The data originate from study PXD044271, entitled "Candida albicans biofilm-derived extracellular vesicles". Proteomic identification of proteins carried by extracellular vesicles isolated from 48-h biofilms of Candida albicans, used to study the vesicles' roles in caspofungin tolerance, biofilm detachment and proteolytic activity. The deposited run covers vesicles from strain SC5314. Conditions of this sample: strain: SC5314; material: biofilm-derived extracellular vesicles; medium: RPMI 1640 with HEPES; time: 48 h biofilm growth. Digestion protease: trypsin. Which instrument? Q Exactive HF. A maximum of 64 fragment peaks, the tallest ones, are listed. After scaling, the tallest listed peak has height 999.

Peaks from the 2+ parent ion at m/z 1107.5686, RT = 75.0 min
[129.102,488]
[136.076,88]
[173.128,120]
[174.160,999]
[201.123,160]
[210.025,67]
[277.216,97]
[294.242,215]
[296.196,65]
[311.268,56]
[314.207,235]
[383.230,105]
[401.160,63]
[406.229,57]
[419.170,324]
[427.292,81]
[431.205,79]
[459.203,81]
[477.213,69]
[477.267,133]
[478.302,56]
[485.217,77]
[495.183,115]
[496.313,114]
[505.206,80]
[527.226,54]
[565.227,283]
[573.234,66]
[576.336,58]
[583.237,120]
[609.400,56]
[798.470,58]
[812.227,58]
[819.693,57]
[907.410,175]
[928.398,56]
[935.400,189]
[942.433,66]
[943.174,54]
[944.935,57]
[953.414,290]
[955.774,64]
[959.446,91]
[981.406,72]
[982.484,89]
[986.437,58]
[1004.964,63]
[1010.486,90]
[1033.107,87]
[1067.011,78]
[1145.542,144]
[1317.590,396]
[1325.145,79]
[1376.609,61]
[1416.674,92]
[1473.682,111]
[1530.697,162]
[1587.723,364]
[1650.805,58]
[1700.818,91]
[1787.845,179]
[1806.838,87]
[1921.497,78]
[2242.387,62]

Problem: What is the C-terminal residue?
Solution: K, that is, lysine.

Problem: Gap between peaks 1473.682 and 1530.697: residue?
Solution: The spacing of 57.015 matches glycine (G), whose residue mass is 57.021.

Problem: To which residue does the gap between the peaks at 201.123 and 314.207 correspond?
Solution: Peak-to-peak difference 113.084; matches leucine or isoleucine (L/I), residue mass 113.084.

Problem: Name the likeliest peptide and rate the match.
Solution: TVLLSLGGGVGDYGFSDVASATK
Assignment confidence: 0.99

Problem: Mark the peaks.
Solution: 406.229: y4 | 477.267: y5 | 576.336: y6 | 982.484: y10 | 1145.542: y11 | 1317.590: y13 | 1416.674: y14 | 1473.682: y15 | 1530.697: y16 | 1587.723: y17 | 1700.818: y18 | 1787.845: y19 | 201.123: b2 | 314.207: b3 | 427.292: b4 | 798.470: b9 | 129.102: y1-H2O | 296.196: b3-H2O | 496.313: b5-H2O | 609.400: b6-H2O | 173.128: a2 | 136.076: Imm-Y

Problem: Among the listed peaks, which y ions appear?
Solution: y4, y5, y6, y10, y11, y13, y14, y15, y16, y17, y18 and y19.